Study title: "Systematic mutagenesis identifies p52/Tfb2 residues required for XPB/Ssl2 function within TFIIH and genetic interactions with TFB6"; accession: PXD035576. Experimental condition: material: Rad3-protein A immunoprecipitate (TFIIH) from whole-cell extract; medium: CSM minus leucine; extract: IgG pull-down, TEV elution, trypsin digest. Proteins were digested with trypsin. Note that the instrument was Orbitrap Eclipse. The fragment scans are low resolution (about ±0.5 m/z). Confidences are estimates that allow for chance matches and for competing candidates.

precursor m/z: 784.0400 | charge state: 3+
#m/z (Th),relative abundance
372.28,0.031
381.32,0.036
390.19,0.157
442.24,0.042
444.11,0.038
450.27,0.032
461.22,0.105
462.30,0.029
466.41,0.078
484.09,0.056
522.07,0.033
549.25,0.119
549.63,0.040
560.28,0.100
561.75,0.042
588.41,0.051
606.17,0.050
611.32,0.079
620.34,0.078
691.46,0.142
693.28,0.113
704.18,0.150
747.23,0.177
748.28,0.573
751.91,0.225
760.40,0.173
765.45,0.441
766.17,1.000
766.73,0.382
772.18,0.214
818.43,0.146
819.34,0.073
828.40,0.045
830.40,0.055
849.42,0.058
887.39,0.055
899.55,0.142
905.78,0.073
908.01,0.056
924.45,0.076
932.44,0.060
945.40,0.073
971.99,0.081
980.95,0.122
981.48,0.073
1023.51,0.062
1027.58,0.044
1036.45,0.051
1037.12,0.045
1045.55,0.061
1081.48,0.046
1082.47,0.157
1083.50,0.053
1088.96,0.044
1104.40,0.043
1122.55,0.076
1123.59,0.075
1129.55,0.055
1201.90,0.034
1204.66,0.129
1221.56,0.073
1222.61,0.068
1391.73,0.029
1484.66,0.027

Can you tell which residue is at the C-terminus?
Arginine (R).

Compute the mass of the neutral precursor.
The expression (m/z − 1.00728) × 3 evaluates to 2349.098 Da.

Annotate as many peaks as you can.
390.19,y3 +NTR
461.22,y4 +A
560.28,y5 +V
691.46,y6 +M
1129.55,y10
908.01,y17++
1045.55,y19++ +FQ
766.17,b6
1023.51,b9 +SGL
1122.55,b10 +V
561.75,b10++
1221.56,b11 +V
611.32,b11++
830.40,b15++
945.40,b17++ +MV
980.95,b18++ +A
760.40,y7-H2O
924.45,y8-NH3
748.28,b6-H2O
1391.73,b13-H2O
971.99,y18++ or b18-H2O++
462.30,y4 iso1
1222.61,b11 iso1

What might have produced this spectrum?
EMFQTESGLVVSTYSMVANTR, 0.99